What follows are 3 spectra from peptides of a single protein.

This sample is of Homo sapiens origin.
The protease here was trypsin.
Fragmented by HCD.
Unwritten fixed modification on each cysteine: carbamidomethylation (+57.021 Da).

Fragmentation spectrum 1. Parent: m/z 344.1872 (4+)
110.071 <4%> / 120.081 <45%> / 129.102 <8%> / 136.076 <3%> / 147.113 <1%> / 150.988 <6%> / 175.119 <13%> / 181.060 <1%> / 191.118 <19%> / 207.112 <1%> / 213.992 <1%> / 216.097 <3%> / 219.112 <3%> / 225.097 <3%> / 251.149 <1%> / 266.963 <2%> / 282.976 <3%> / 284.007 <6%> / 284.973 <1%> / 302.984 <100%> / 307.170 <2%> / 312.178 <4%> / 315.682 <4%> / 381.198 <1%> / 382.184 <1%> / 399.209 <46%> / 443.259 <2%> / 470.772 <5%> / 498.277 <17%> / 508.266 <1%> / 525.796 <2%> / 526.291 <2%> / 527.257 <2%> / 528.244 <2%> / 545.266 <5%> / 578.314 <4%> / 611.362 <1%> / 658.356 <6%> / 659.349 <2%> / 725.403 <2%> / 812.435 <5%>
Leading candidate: AFSQKSNLVSHR 0.99
Fragment ions: 399.209 (y3); 120.081 (imm F); 191.118 (a2); 498.277 (y4); 175.119 (y1); 545.266 (b5-NH3); 470.772 (y8++); 812.435 (y7); 110.071 (imm H); 312.178 (y2); 578.314 (y10++); 219.112 (b2); 225.097 (int SH); 216.097 (int SQ); 725.403 (y6); 443.259 (int KSNL); 525.796 (y9-H2O++); 611.362 (y5); 381.198 (y3-H2O)

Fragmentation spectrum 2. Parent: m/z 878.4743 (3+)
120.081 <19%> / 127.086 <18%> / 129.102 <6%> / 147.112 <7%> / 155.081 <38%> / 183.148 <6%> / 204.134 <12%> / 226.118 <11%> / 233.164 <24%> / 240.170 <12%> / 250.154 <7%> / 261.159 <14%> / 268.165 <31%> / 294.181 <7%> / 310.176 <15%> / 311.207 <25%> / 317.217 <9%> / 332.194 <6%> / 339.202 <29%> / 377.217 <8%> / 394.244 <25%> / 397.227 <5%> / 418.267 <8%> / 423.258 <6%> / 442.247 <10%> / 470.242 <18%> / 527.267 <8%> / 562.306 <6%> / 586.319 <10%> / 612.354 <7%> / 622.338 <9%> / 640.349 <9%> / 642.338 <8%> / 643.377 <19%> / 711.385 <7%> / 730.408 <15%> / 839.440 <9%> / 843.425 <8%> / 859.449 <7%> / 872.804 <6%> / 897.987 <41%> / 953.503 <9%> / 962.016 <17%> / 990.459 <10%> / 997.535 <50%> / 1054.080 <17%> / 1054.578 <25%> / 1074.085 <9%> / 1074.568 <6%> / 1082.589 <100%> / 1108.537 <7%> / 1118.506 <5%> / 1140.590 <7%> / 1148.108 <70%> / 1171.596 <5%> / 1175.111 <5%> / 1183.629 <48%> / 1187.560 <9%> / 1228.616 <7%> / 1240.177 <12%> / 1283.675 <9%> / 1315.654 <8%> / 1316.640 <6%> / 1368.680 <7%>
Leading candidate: GPLAMGLAQPRLLSGPSQESPQTLGK 0.99
Fragment ions: 1082.589 (y21++); 1148.108 (y22++); 997.535 (y19++); 1183.629 (y23++); 897.987 (y17++); 155.081 (b2); 268.165 (b3); 339.202 (b4); 1054.578 (y20++ isotope); 311.207 (a4); 643.377 (y6); 127.086 (a2); 470.242 (b5); 962.016 (y18++); 1054.080 (y20++); 730.408 (y7); 240.170 (a3); 1240.177 (y24++); 204.134 (y2); 226.118 (int QP); 442.247 (a5); 839.440 (b9); 317.217 (y3); 640.349 (b7); 622.338 (b7-H2O); 953.503 (y18-NH3++); 1315.654 (y13); 527.267 (b6); 418.267 (y4); 859.449 (y8); 612.354 (a7); 711.385 (b8); 147.112 (y1); 250.154 (b3-H2O); 1228.616 (y12); 872.804 (p-NH3+++); 129.102 (y1-H2O); 1171.596 (y11); 1175.111 (y23-NH3++)

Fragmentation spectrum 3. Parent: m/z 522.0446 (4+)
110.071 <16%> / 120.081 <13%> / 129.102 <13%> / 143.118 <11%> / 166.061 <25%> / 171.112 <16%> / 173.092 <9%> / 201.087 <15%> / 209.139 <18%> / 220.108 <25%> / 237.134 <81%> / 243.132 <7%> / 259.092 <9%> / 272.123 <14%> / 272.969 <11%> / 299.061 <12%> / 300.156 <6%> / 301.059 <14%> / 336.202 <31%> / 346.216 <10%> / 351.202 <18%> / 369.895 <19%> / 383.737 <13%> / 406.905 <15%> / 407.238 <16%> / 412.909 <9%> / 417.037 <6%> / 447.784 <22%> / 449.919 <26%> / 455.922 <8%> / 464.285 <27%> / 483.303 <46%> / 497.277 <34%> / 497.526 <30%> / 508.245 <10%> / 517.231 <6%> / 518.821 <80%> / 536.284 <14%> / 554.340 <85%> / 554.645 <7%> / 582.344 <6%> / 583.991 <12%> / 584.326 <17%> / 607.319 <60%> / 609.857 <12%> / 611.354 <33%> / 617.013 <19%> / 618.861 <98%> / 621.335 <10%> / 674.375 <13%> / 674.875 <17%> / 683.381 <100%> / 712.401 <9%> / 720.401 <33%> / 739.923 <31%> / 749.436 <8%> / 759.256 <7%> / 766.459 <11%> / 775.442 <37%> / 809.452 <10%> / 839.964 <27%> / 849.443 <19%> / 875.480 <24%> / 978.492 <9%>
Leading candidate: VHVAEALEEAAAKALGPRPR 0.99
Fragment ions: 683.381 (y13++); 618.861 (y12++); 554.340 (y11++); 237.134 (b2); 518.821 (y10++); 607.319 (b6); 483.303 (y9++); 775.442 (y15++); 497.277 (y19++++); 720.401 (b7); 739.923 (y14++); 336.202 (b3); 497.526 (y19++++ isotope); 839.964 (y16++); 875.480 (y17++); 447.784 (y8++); 369.895 (y11+++); 849.443 (b8); 617.013 (y18+++); 209.139 (a2); 674.875 (y13-NH3++); 584.326 (y17+++ isotope); 171.112 (int VA); 110.071 (imm H); 407.238 (b4); 201.087 (int AE); 536.284 (b5); 272.123 (int AEA); 674.375 (y13-H2O++); 383.737 (y7++); 583.991 (y17+++); 609.857 (y12-H2O++); 143.118 (int VA-CO); 766.459 (y7); 346.216 (y10+++); 259.092 (int EE); 978.492 (b9); 173.092 (int AE-CO); 412.909 (y12+++); 749.436 (y7-NH3); 455.922 (y13+++); 243.132 (int LE); 300.156 (int VAE); 582.344 (y5)

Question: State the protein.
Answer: DNA-binding protein REPIN1 (REPIN1, Q9BWE0).

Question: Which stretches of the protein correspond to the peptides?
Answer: GPLAMGLAQPRLLSGPSQESPQTLGK (8-33), VHVAEALEEAAAKALGPRPR (198-217), AFSQKSNLVSHR (495-506).

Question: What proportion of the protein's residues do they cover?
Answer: 58 out of 567 residues (10%).